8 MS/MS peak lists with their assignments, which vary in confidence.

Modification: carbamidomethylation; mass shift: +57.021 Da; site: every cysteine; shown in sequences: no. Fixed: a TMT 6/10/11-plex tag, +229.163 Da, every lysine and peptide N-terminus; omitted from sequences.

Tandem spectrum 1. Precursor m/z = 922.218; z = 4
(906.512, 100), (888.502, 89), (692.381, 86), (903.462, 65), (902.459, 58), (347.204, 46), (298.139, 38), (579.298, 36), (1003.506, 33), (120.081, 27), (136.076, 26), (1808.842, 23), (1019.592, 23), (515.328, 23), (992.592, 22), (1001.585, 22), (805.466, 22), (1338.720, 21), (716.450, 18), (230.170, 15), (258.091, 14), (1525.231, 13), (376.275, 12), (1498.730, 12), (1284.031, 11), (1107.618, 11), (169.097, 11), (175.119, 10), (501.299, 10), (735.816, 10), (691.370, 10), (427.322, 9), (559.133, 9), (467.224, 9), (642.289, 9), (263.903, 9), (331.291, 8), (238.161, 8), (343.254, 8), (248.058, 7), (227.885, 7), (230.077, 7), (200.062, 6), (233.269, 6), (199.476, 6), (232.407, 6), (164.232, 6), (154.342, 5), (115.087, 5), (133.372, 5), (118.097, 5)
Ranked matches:
1. DYALLTLPAEFSSQLPPDGGAFYTPETIDTAR: probable, 90%
Mods: only the fixed ones; Calculated monoisotopic mass: 3684.8402 Da; Protein: HEAT repeat-containing protein 5B (HEATR5B, Q9P2D3); Protein positions: 1490-1521; Residues whose order the peaks leave open: D1-A3, P8-D18, G19-Y23, P25-D29, T30-A31
Interpreted peaks: 906.512 -> b6+; 888.502 -> b6-H2O+; 692.381 -> b4+; 903.462 -> y8+ isotope; 902.459 -> y8+; 347.204 -> y3+; 298.139 -> int. PAE; 579.298 -> b3+; 1003.506 -> y9+; 120.081 -> F immonium; 136.076 -> Y immonium; 1019.592 -> b7+; 1001.585 -> b7-H2O+; 805.466 -> b5+; 230.170 -> cleaved tag; 1498.730 -> y14+; 169.097 -> int. PA; 175.119 -> y1+; 230.077 -> int. DGG

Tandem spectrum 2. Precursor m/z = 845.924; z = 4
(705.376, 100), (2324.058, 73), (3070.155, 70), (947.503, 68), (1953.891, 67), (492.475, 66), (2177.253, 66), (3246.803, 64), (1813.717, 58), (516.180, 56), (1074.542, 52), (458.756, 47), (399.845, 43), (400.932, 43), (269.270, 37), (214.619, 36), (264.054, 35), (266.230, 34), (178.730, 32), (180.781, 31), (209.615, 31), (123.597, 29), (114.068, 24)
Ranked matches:
1. AFADALEVIPMALSENSGMNPIQTM[Oxidation]TEVR: unlikely, 25%
2. AFADALEVIPMALSENSGM[Oxidation]NPIQTMTEVR: unlikely, 20%
3. AFADALEVIPM[Oxidation]ALSENSGMNPIQTMTEVR: unlikely, 15%
4. other: possible, 40%
Too few site-determining ions to place the modification firmly.
Interpreted peaks, taking the likeliest candidate: 705.376 -> b5+; 947.503 -> b7+

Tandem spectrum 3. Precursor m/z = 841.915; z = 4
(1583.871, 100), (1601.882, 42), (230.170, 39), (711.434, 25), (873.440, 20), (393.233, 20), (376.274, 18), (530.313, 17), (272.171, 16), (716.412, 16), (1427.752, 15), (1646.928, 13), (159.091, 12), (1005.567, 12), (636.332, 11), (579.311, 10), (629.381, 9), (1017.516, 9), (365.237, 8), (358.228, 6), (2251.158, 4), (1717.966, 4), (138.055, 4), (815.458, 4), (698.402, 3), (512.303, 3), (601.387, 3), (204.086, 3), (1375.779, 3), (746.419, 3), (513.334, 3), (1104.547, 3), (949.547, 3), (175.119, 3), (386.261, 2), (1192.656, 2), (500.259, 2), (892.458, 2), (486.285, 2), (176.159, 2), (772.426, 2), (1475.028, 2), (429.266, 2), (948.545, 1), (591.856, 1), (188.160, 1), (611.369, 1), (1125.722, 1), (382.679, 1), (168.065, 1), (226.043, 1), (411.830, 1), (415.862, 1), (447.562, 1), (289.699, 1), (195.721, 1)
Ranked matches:
1. QATVSWDSGGSDEAPPKPSRPGYPS[Phospho]PR: likely, 80%
2. QATVSWDSGGSDEAPPKPS[Phospho]RPGYPSPR: unlikely, 10%
Too few site-determining ions to place the modification firmly.
Protein: Focal adhesion kinase 1 (PTK2, Q05397); Protein positions: 698-724
Interpreted peaks, taking the likeliest candidate: 230.170 -> cleaved tag; 530.313 -> b3+; 272.171 -> y2+; 716.412 -> b5+; 1646.928 -> y13-H3PO4+; 159.091 -> W immonium; 629.381 -> b4+; 1017.516 -> b7+; 358.228 -> b1+; 1717.966 -> y14-H3PO4+; 698.402 -> b5-H2O+; 512.303 -> b3-H2O+; 601.387 -> a4+; 1104.547 -> b8+; 175.119 -> y1+; 429.266 -> b2+; 611.369 -> b4-H2O+

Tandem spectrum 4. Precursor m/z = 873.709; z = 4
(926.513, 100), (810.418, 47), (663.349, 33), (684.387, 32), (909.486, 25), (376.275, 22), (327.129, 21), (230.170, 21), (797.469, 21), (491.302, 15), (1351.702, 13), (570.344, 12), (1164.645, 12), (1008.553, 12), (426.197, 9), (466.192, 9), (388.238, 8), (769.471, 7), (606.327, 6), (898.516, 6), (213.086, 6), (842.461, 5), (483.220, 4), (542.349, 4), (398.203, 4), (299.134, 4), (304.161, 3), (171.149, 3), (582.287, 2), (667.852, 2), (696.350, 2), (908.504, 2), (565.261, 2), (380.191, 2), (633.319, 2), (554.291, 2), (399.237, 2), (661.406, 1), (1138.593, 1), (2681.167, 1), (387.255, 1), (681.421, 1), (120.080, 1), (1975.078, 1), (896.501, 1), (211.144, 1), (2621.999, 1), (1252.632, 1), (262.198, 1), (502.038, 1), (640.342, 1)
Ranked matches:
1. LPEDITSEKLFSCIAAIQMQNS[Phospho]TK: unlikely, 20%
2. LPEDITSEKLFSCIAAIQMQNST[Phospho]K: unlikely, 20%
3. LPEDITSEKLFS[Phospho]CIAAIQMQNSTK: unlikely, 10%
4. LPEDITS[Phospho]EKLFSCIAAIQMQNSTK: unlikely, 10%
5. other: possible, 40%
Too few site-determining ions to place the modification firmly.
Interpreted peaks, taking the likeliest candidate: 684.387 -> b4+; 376.275 -> y1+; 230.170 -> cleaved tag; 797.469 -> b5+; 898.516 -> b6+; 120.080 -> F immonium

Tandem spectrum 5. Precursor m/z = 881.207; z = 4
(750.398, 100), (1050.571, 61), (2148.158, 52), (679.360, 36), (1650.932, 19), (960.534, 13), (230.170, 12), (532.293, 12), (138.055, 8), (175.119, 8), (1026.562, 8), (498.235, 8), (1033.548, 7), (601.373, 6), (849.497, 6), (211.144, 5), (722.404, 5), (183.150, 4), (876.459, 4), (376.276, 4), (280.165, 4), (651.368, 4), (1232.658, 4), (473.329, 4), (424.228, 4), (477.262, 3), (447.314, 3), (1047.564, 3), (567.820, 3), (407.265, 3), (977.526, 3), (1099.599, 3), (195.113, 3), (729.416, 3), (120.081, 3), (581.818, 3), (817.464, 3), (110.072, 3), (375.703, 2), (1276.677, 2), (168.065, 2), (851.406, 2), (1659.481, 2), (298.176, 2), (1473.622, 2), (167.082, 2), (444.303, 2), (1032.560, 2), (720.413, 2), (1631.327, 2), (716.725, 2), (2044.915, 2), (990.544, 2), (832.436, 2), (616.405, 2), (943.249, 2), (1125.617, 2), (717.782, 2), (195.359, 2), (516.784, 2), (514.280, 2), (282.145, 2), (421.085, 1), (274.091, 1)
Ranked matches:
1. ASGSFAPISQTPPSFS[Phospho]PPPPLVPPAPEDLRR: likely, 70%
2. ASGSFAPISQTPPS[Phospho]FSPPPPLVPPAPEDLRR: unlikely, 15%
Too few site-determining ions to place the modification firmly.
Protein: Sorbin and SH3 domain-containing protein 1 (SORBS1, Q9BX66); Protein positions: 227-257
Interpreted peaks, taking the likeliest candidate: 750.398 -> b6+; 1050.571 -> y9+; 2148.158 -> y20-H3PO4+; 679.360 -> b5+; 1650.932 -> y15+; 960.534 -> b8+; 230.170 -> cleaved tag; 532.293 -> b4+; 175.119 -> y1+; 1033.548 -> y9-NH3+; 601.373 -> int. PPPPLV; 211.144 -> int. PI; 722.404 -> a6+; 183.150 -> int. PI-CO; 280.165 -> y4++; 651.368 -> a5+; 1232.658 -> y23-H3PO4++; 477.262 -> y8++; 1047.564 -> b9+; 407.265 -> int. PPLV; 977.526 -> y18-H3PO4++; 195.113 -> int. PP; 120.081 -> F immonium; 817.464 -> y15-NH3++; 1276.677 -> b11+; 298.176 -> int. PIS; 444.303 -> y3+; 1032.560 -> y9-H2O+; 516.784 -> y9-H2O++; 514.280 -> b4-H2O+; 282.145 -> int. PPS

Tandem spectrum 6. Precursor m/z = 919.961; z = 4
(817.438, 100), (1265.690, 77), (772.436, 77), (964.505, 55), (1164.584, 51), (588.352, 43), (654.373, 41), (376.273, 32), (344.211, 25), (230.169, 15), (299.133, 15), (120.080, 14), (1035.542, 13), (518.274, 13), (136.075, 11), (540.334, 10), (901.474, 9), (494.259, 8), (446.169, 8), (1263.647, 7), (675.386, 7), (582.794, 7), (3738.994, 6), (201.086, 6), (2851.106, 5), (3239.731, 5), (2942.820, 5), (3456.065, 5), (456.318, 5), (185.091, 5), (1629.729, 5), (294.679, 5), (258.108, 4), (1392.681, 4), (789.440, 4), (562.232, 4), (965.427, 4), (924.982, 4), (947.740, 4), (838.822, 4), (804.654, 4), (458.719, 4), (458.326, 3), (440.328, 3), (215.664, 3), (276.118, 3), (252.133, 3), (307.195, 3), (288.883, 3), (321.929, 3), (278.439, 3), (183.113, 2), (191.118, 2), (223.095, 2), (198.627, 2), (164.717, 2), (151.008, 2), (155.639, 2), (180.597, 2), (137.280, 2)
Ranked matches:
1. NPVNYFAEVEQLAFDPSNM[Oxidation]PPGIEPSPDK: confident, 99%
Mods: oxidation on M19; Calculated monoisotopic mass: 3675.8173 Da; Protein: Catalase (CAT, P00432); Protein positions: 321-349; Residues whose order the peaks leave open: P2-V3, Q11-M19, P20-I23, P27-D28
Interpreted peaks: 817.438 -> b5+; 1265.690 -> y10+; 772.436 -> y5+; 964.505 -> b6+; 1164.584 -> b8+; 588.352 -> y3+; 654.373 -> b4+; 376.273 -> y1+; 344.211 -> b1+; 230.169 -> cleaved tag; 299.133 -> int. PSN; 120.080 -> F immonium; 1035.542 -> b7+; 136.075 -> Y immonium; 540.334 -> b3+; 901.474 -> y6+; 494.259 -> int. PPGIE; 446.169 -> int. PSNM[Oxidation]; 1263.647 -> b9+; 675.386 -> y4+; 201.086 -> int. AE; 185.091 -> int. PS; 294.679 -> y3++; 258.108 -> int. EQ; 1392.681 -> b10+; 789.440 -> a5+; 252.133 -> int. PPG

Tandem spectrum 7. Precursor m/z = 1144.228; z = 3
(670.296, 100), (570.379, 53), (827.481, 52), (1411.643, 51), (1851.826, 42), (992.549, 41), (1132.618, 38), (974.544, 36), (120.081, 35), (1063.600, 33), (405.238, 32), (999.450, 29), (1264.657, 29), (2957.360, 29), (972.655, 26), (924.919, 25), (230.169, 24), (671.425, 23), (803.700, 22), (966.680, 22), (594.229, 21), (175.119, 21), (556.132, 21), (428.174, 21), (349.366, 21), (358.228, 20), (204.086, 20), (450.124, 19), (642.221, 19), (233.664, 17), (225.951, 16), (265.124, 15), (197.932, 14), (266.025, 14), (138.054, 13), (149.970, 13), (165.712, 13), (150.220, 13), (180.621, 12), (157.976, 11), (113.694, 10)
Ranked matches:
1. QVLTSSFASMPLPGSGETPTVDTIDSYMNR: probable, 90%
Mods: only the fixed ones; Calculated monoisotopic mass: 3429.6635 Da; Protein: High mobility group protein 20A (HMG20A, Q9NP66); Protein positions: 290-319; Residues whose order the peaks leave open: V2-L3, S5-F7, S9-T18, P19-D22, T23-D25, S26-N29
Interpreted peaks: 670.296 -> y5+; 570.379 -> b3+; 827.481 -> b6-H2O+; 1411.643 -> y12+; 992.549 -> b7+; 1132.618 -> b9-H2O+; 974.544 -> b7-H2O+; 120.081 -> F immonium; 1063.600 -> b8+; 999.450 -> y8+; 1264.657 -> b10-NH3+; 2957.360 -> y28-NH3+; 230.169 -> cleaved tag; 671.425 -> b4+; 175.119 -> y1+; 428.174 -> int. PGSGE; 358.228 -> b1+

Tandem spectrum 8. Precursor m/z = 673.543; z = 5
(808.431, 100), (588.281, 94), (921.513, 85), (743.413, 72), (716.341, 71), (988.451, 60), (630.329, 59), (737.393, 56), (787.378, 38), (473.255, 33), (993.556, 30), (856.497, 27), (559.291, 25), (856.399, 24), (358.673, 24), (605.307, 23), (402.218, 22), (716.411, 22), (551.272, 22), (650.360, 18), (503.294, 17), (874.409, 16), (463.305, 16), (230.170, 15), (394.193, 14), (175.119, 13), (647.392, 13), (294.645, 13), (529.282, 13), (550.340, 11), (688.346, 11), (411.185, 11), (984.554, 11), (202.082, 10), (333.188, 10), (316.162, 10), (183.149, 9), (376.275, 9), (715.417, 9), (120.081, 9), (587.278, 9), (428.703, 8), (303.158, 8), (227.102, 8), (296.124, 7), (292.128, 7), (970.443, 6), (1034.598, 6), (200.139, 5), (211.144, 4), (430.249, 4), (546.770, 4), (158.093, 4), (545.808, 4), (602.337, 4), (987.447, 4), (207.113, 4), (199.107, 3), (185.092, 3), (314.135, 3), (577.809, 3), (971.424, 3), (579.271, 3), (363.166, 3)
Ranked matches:
1. EAEALLQSM[Oxidation]GLTPESPIVPPPM[Oxidation]S[Phospho]PSSK: confident, 98%
Mods: oxidation on M9, oxidation on M22 and phosphorylation on S23; Calculated monoisotopic mass: 3362.6796 Da; Protein: Isoform 2B of Cytoplasmic dynein 1 intermediate chain 2 (DYNC1I2, Q13409-2); Protein positions: 59-85; Residues whose order the peaks leave open: E1-A2, S8-S23
Interpreted peaks: 743.413 -> b5+; 630.329 -> b4+; 856.497 -> b6+; 559.291 -> b3+; 716.411 -> y5-H3PO4+; 463.305 -> y2+; 230.170 -> cleaved tag; 647.392 -> y4+; 529.282 -> y8-H3PO4++; 550.340 -> y3+; 411.185 -> int. PESP; 984.554 -> b7+; 376.275 -> y1+; 715.417 -> a5+; 296.124 -> int. PES-H2O; 430.249 -> b2+; 602.337 -> a4+; 314.135 -> int. PES; 577.809 -> y9-H3PO4++

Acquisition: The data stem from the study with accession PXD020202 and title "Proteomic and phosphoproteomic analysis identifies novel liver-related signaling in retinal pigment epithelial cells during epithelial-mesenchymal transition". The sample under study is from Homo sapiens. Protease: trypsin. Spectra were acquired on Q Exactive. Processing: isotope clusters collapsed and converted to charge 1; other peaks left as measured.